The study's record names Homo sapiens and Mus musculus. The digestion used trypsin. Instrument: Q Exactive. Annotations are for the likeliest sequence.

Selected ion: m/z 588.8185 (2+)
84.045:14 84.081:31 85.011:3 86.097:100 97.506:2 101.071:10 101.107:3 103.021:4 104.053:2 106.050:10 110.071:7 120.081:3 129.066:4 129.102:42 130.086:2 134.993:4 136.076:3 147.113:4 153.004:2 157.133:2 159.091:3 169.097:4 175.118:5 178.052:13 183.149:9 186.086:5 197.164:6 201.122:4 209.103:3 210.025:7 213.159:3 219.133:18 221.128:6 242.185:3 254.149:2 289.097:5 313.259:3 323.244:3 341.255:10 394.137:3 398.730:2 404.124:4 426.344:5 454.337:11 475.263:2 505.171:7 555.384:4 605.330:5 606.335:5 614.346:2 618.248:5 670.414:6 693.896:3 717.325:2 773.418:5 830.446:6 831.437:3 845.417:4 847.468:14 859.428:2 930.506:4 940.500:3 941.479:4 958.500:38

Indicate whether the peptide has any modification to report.
Modifications to report: none.

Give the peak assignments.
m/z 106.050: y1
m/z 219.133: y2
m/z 242.185: b2
m/z 341.255: b3
m/z 454.337: b4
m/z 555.384: b5
m/z 670.414: b6
m/z 773.418: b7
m/z 830.446: b8
m/z 958.500: b9
m/z 201.122: y2-18
m/z 323.244: b3-18
m/z 940.500: b9-18
m/z 941.479: b9-17
m/z 101.107: a1
m/z 313.259: a3
m/z 426.344: a4
m/z 930.506: a9
m/z 186.086: int GQ
m/z 213.159: int IV
m/z 289.097: int CGQ
m/z 404.124: int DCGQ
m/z 84.045: imm. Q-17
m/z 84.081: imm. K-17
m/z 86.097: imm. L/I
m/z 101.071: imm. Q

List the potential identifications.
KIVITDCGQLS (99%)

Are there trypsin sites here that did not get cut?
1, after K1.

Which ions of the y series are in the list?
y1 and y2.

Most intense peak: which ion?
m/z 86.097: imm. L/I, the immonium ion of leucine or isoleucine.